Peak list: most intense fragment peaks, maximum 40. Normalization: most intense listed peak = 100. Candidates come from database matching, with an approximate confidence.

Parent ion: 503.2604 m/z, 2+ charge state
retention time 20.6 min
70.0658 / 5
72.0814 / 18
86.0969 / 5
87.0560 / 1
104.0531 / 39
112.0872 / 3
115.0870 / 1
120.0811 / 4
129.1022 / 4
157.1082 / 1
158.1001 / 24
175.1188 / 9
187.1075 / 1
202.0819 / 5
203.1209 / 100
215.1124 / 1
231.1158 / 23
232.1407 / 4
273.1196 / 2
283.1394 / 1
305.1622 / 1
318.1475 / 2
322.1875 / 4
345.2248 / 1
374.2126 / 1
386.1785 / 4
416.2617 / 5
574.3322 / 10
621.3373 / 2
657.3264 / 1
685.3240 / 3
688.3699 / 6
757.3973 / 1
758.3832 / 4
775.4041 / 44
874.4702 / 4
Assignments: y1+ 175.1188 | y2+ 232.1407 | y3+ 345.2248 | y4+ 416.2617 | y6+ 574.3322 | y7+ 688.3699 | y8+ 775.4041 | y9+ 874.4702 | b2+ 231.1158 | b3+ 318.1475 | y1-H2O+ 157.1082 | y2-NH3+ 215.1124 | y8-H2O+ 757.3973 | y8-NH3+ 758.3832 | a2+ 203.1209 | int. VS 187.1075 | int. SN 202.0819 | int. SNA 273.1196 | imm V 72.0814 | imm L/I 86.0969 | imm N 87.0560 | imm M 104.0531 | imm R-NH3 112.0872
Leading candidate: MVSNASALGR - 99%
Calculated mass: 1004.5073 Da
Mass error: -1.1 ppm
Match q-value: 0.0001

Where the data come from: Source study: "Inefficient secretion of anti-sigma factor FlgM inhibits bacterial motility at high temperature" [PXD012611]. The sample under study is from Escherichia coli. Recorded for this sample: run type: fraction series; material: cells; pool: peptides of all growth temperatures (37°C and 42°C); extract: high pH reversed-phase peptide fraction. Digestion was done with trypsin. Analysis was carried out on Q Exactive.